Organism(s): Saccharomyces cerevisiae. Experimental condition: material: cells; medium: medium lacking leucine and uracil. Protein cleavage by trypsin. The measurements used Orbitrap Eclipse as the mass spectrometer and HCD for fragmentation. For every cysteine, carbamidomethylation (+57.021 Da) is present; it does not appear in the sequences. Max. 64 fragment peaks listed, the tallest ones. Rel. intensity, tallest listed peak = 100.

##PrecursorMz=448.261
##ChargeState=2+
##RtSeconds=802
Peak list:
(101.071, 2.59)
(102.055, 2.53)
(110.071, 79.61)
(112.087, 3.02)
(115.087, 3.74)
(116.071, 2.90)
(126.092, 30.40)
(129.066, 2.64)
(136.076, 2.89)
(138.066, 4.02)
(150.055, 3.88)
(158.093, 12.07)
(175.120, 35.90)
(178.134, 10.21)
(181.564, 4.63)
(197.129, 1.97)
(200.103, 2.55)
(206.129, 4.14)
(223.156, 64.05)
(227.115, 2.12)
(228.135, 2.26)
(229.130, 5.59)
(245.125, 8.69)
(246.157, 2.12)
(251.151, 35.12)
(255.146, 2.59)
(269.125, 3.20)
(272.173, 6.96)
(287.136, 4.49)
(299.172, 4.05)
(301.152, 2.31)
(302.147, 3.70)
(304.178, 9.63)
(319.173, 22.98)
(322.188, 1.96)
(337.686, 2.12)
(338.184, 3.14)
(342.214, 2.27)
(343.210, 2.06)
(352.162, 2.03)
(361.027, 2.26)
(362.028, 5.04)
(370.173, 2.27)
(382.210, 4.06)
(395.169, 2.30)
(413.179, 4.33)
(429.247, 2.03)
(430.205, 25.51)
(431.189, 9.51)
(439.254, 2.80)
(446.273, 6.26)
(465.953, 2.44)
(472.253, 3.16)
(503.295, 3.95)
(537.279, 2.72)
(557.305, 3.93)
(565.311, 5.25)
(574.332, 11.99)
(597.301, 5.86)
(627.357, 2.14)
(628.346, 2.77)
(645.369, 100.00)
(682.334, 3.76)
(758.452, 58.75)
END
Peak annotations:
- y1 +R, 175.120
- y2 +A, 246.157
- y4 +SL, 446.273
- y5 +Q, 574.332
- y6 +A, 645.369
- y7 +L, 758.452
- b2 +HL, 251.151
- b3 +A, 322.188
- b5 +QS, 537.279
- y1-NH3, 158.093
- y2-NH3, 229.130
- y3-NH3, 342.214
- y4-NH3, 429.247
- y5-NH3, 557.305
- y6-H2O, 627.357
- y6-NH3, 628.346
- b3-H2O, 304.178
- a2, 223.156
- prec-H2O 2+, 439.254
- internal AQ, 200.103
- internal AQS-H2O, 269.125
- internal AQS, 287.136
- Imm-Q, 101.071
- Imm-H, 110.071
- Imm-R-NH3, 112.087
Sequences that fit:
1. HLAQSLAR (prob. 99%)
PTMs: none
Formula: C38H66N14O11
Calculated mass: 894.5035 Da
Intensity explained: 68%
Cleavages seen: 7 of 7
Protein match: General negative regulator of transcription subunit 1 (CDC39, P25655)
Position in protein: 1146-1153
Species: Saccharomyces cerevisiae
Residues whose order the peaks leave open: none